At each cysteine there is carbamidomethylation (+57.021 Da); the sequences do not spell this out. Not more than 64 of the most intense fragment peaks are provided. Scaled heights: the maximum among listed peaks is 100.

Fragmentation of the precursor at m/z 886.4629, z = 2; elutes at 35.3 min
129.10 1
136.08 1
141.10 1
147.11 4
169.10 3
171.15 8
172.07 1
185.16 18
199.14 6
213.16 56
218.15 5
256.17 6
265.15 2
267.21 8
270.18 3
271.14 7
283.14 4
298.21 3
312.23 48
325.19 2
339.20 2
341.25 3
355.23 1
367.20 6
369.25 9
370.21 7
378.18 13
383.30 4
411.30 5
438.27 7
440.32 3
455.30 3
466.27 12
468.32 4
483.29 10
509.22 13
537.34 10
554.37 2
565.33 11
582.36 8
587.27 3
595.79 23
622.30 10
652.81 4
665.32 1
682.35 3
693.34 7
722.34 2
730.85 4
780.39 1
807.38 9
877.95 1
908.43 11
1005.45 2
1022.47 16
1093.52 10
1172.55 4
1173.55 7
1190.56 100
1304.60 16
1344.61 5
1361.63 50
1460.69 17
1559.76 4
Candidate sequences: {"VLVVGNPANTNALMCAK": "99%"}
PTMs: only the fixed ones
Chemical formula: C75H130N22O23S2
Monoisotopic mass: 1770.9121 Da
Mass error: -0.5 ppm
Explained intensity: 88%
Taxon: Nezara viridula
Order not fixed by the main ion series: V1-L2
Peaks accounted for: y1-H2O (129.10), PA-CO internal (141.10), y1 (147.11), PA internal (169.10), VV-CO internal (171.15), GN internal (172.07), a2 (185.16), VV internal (199.14), b2 (213.16), y2 (218.15), VVG internal (256.17), VGN internal (271.14), NPA internal (283.14), b3 (312.23), LVVG internal (369.25), VVGN internal (370.21), y3 (378.18), a4 (383.30), b4 (411.30), a5 (440.32), b5 (468.32), y4 (509.22), a6 (554.37), b6-NH3 (565.33), b6 (582.36), y11-NH3++ (587.27), y11++ (595.79), y5 (622.30), y12++ (652.81), y6 (693.34), y14-NH3++ (722.34), y14++ (730.85), y15++ (780.39), y7 (807.38), p-NH3++ (877.95), y8 (908.43), y9-NH3 (1005.45), y9 (1022.47), y10 (1093.52), y11-H2O (1172.55), y11-NH3 (1173.55), y11 (1190.56), y12 (1304.60), y13-NH3 (1344.61), y13 (1361.63), y14 (1460.69), y15 (1559.76)

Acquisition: Origin (species): Nezara viridula. Experimental condition: material: salivary glands; sex and stage: mature female; extract: soluble protein extract, trypsin digest. The proteins were cleaved with trypsin. Note that the instrument was Q Exactive Plus.